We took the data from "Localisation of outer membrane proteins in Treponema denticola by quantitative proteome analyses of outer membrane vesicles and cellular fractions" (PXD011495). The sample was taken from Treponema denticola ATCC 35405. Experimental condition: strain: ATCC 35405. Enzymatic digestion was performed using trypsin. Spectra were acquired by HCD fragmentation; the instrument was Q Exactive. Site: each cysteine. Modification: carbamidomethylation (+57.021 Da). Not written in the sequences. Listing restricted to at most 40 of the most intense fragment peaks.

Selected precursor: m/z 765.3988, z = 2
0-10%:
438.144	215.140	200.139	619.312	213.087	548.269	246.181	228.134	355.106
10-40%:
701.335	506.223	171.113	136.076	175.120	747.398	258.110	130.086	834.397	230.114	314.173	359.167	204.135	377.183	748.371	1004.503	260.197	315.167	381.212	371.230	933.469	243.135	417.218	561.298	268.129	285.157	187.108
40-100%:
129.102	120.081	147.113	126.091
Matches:
#1 [Acetyl]-KNIQAVGSETQQGK	0.85
#2 something else	0.15
Chemical formula: C63H108N20O24
Monoisotopic mass: 1528.7845 Da
Precursor error: -1.0 ppm
Matched intensity: 43%
Source protein: DUF4139 domain-containing protein (TDE_2671, Q73JA4)
Position in protein: 592-605
Order not shown by the fragments: I3-Q4, G7-E9, T10-Q12
Fragment annotation:
129.10  y(1)-H2O
130.09  y(1)-NH3
147.11  y(1)
171.11  b(1)
187.11  y(2)-NH3
204.14  y(2)
228.13  internal-AVG
268.13  b(2)-NH3
285.16  b(2)
315.17  y(3)-NH3
381.21  b(3)-NH3
561.30  y(5)
834.40  y(8)
933.47  y(9)
1004.50  y(10)